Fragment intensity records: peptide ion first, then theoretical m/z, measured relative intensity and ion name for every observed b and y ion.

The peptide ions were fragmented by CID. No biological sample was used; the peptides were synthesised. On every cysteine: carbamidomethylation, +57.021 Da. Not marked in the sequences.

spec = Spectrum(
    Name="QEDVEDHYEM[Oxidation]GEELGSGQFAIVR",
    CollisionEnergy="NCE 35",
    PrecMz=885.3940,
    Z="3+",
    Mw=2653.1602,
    peak_mz=[274.187,387.271,427.170,439.248,458.309,467.759,508.701,524.301,573.223,588.822,601.246,605.377,646.740,653.344,675.251,681.854,716.273,733.436,739.772,755.372,790.457,804.294,819.893,853.332,860.836,877.489,889.346,901.425,932.863,934.510,961.373,969.954,1016.396,1025.403,1027.468,1047.595,1091.989,1098.937,1134.455,1141.523,1145.438,1176.637,1190.997,1199.037,1240.531,1292.474,1305.680,1349.495,1362.701,1478.538,1509.737,1607.580,1720.664],
    ab=[7,14,1,1,11,1,1,3,2,2,3,20,3,1,2,3,4,14,19,3,51,37,5,18,78,33,1,1,31,100,5,4,7,19,4,19,3,14,36,2,2,10,37,9,32,2,1,2,2,3,2,3,1],
    ion=["y2","y3","b7++","y8++","y4","y9++","b8++","y10++","b9++","y11++","b5","y5","b10++","y12++","b11++","y13++","b6","y6","b12++","y14++","y7","b13++","y15++","b7","b14++","y8","b15++","y16++","b16++","y9","b17++","y17++","b8","b18++","y18++","y10","y19++","b19++","b20++","y20++","b9","y11","b21++","y21++","b22++","b10","y12","b11","y13","b12","y14","b13","b14"]
)

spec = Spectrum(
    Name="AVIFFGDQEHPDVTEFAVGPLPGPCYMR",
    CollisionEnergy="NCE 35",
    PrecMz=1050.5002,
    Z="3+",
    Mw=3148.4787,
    peak_mz=[431.265,440.694,469.223,545.762,574.273,578.334,623.807,635.355,659.326,726.306,728.349,732.860,750.382,778.873,783.328,797.381,843.394,847.905,878.441,880.380,897.439,916.928,952.447,954.953,993.464,1001.981,1003.479,1007.483,1030.492,1072.009,1079.018,1090.517,1135.560,1136.530,1144.542,1147.539,1184.086,1200.559,1212.597,1246.607,1286.583,1317.644,1341.139,1356.622,1360.118,1422.671,1433.652,1455.690,1464.713,1488.191,1539.728,1556.738,1685.781,1832.849,1903.886],
    ab=[2,12,3,13,13,2,5,1,3,6,1,1,3,1,8,2,7,3,2,100,7,17,65,3,19,52,9,6,79,5,4,68,68,21,2,79,3,7,7,14,5,5,4,1,3,2,2,2,3,8,1,3,2,2,4],
    ion=["b4","y7++","y3","y9++","y10++","b5","y11++","b6","y12++","y5","b13++","y13++","b7","b14++","y6","y14++","b15++","y15++","b8","y7","y16++","b16++","b17++","y17++","y8","b18++","y18++","b9","b19++","y19++","b20++","y9","b21++","y20++","b10","y10","b22++","y21++","b23++","y11","y23++","y12","b25++","b12","y24++","b26++","y25++","b13","y13","b27++","y27++","b14","b15","b16","b17"]
)

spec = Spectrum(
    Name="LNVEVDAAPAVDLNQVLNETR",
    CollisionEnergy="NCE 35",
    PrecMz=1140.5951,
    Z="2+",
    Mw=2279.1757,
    peak_mz=[519.252,555.314,632.336,670.341,731.405,741.378,812.415,859.463,973.506,980.505,1079.573,1086.590,1201.617,1300.686,1307.684,1371.723,1468.775,1539.812,1549.786,1610.850,1648.854,1725.877,1761.938,1824.945],
    ab=[3,1,6,2,4,3,15,3,6,2,6,5,22,5,2,3,100,17,2,6,3,8,2,2],
    ion=["y4","b5","y5","b6","y6","b7","b8","y7","y8","b10","b11","y9","y10","y11","b13","y12","y13","y14","b15","y15","b16","y16","b17","y17"]
)

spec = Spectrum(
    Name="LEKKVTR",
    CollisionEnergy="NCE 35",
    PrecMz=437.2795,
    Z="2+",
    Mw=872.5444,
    peak_mz=[175.119,243.134,252.169,276.167,316.216,375.235,380.737,499.324,503.330,598.392,631.425,699.440,760.468],
    ab=[8,14,1,10,100,44,13,5,84,4,53,3,5],
    ion=["y1","b2","y4++","y2","y5++","y3","y6++","b4","y4","b5","y5","b6","y6"]
)

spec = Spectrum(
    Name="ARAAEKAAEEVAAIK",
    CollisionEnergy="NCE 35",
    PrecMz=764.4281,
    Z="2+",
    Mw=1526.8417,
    peak_mz=[228.146,260.197,299.183,331.234,349.701,370.220,385.219,402.271,449.741,499.262,501.340,514.262,515.301,563.796,579.822,599.315,615.340,627.357,630.382,634.833,650.859,691.375,698.394,728.910,769.432,830.462,898.474,901.499,1027.517,1029.594,1126.585,1158.636,1197.622,1229.674,1268.659,1300.711,1381.743],
    ab=[4,14,5,15,7,14,8,25,6,62,28,23,4,31,1,52,2,44,19,100,6,60,45,9,44,12,55,21,63,31,45,3,49,3,64,15,30],
    ion=["b2","y2","b3","y3","b7++","b4","b8++","y4","b9++","b5","y5","b10++","y10++","b11++","y11++","b12++","y12++","b6","y6","b13++","y13++","b14++","b7","y14++","b8","y8","b9","y9","b10","y10","b11","y11","b12","y12","b13","y13","b14"]
)

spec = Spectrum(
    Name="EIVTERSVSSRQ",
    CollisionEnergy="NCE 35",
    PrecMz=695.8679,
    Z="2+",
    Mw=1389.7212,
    peak_mz=[243.134,342.202,390.210,410.225,443.250,477.242,525.270,574.805,576.310,622.833,631.347,663.342,728.394,815.426,914.494,1001.526,1088.558,1244.659],
    ab=[2,1,2,19,1,6,2,4,4,46,100,19,6,3,7,5,4,2],
    ion=["b2","b3","y3","y7++","b4","y4","y9++","y10++","y5","b11++","y11++","y6","b6","b7","b8","b9","b10","b11"]
)

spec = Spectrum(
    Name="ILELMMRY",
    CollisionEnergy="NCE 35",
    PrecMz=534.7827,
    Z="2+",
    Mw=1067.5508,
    peak_mz=[182.081,227.175,300.635,338.182,356.218,357.177,421.699,444.246,469.223,478.241,600.263,713.347,731.383,842.390,887.484,955.474],
    ab=[14,38,1,14,28,4,3,41,58,4,61,41,6,100,31,7],
    ion=["y1","b2","y4++","y2","b3","y5++","y6++","b7++","y3","y7++","y4","y5","b6","y6","b7","y7"]
)

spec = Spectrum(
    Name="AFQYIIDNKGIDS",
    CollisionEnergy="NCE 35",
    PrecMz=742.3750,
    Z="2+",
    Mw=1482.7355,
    peak_mz=[221.077,347.171,391.182,510.235,519.277,575.798,623.319,632.340,633.320,689.854,706.856,748.347,851.430,861.431,965.473,974.515,1093.568,1137.579,1150.589,1263.673,1265.637],
    ab=[4,5,2,13,4,12,36,20,25,100,6,3,8,39,2,14,8,12,19,43,3],
    ion=["y2","b3","y4","b4","y5","b10++","b5","b11++","y6","b12++","y12++","y7","b7","y8","b8","y9","b9","y10","b10","b11","y11"]
)

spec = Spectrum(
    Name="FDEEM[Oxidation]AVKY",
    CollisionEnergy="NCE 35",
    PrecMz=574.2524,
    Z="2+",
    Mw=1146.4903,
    peak_mz=[182.081,240.644,263.103,310.176,314.162,409.245,443.205,480.282,483.715,500.718,521.188,668.223,739.260,838.329,966.424,1000.429],
    ab=[20,1,2,76,1,13,3,20,12,2,4,8,19,100,40,2],
    ion=["y1","y4++","b2","y2","y5++","y3","y7++","y4","b8++","y8++","b4","b5","b6","b7","b8","y8"]
)

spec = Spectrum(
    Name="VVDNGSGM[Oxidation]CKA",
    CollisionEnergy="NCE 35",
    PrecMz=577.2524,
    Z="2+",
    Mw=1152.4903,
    peak_mz=[199.144,218.150,314.171,378.181,428.214,478.184,485.235,525.216,527.718,532.729,669.269,726.291,776.324,840.334,936.355,955.361],
    ab=[12,6,12,16,11,10,2,1,15,39,13,24,7,20,4,100],
    ion=["b2","y2","b3","y3","b4","y9++","b5","y4","y10++","b10++","y6","y7","b8","y8","b9","y9"]
)